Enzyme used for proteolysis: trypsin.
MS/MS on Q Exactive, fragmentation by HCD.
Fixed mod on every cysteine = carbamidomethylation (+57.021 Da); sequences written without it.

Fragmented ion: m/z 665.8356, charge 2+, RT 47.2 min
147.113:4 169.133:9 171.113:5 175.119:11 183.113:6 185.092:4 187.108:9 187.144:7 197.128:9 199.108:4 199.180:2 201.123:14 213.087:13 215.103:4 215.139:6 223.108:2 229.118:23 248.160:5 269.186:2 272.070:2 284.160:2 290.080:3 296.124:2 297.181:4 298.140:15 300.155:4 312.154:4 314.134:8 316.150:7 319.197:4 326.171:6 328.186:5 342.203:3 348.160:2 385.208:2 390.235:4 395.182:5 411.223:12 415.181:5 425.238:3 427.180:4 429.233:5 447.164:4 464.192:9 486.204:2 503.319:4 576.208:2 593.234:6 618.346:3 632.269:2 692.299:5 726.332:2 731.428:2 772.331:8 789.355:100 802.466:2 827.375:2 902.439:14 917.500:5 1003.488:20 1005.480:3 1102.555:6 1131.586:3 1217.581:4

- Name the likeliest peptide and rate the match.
  IDVTLPVECER, probability 99%

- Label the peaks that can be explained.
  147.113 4 ?
169.133 9 int(PV-CO)
171.113 5 ?
175.119 11 y1
183.113 6 ?
185.092 4 ?
187.108 9 int(DV-CO)
187.144 7 int(TL-CO)
197.128 9 int(PV)
199.108 4 ?
199.180 2 ?
201.123 14 a2
213.087 13 ?
215.103 4 int(DV)
215.139 6 int(TL)
223.108 2 ?
229.118 23 b2
248.160 5 ?
269.186 2 ?
272.070 2 int(EC-H2O)
284.160 2 ?
290.080 3 int(EC)
296.124 2 ?
297.181 4 ?
298.140 15 int(DVT-H2O)
300.155 4 ?
312.154 4 ?
314.134 8 ?
316.150 7 int(DVT)
319.197 4 ?
326.171 6 int(PVE)
328.186 5 b3
342.203 3 ?
348.160 2 ?
385.208 2 ?
390.235 4 ?
395.182 5 y6(2+)
411.223 12 b4-H2O
415.181 5 ?
425.238 3 ?
427.180 4 ?
429.233 5 b4
447.164 4 y3-NH3
464.192 9 y3
486.204 2 int(PVEC)
503.319 4 ?
576.208 2 y4-NH3
593.234 6 y4
618.346 3 ?
632.269 2 ?
692.299 5 y5
726.332 2 ?
731.428 2 ?
772.331 8 y6-NH3
789.355 100 y6
802.466 2 ?
827.375 2 ?
902.439 14 y7
917.500 5 ?
1003.488 20 y8
1005.480 3 ?
1102.555 6 y9
1131.586 3 ?
1217.581 4 y10

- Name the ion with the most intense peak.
  Ion: y6. m/z: 789.355. Corresponds to the last 6 residues (PVECER), charge 1+.

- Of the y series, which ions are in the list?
  y1, y3, y4, y5, y6, y7, y8, y9 and y10.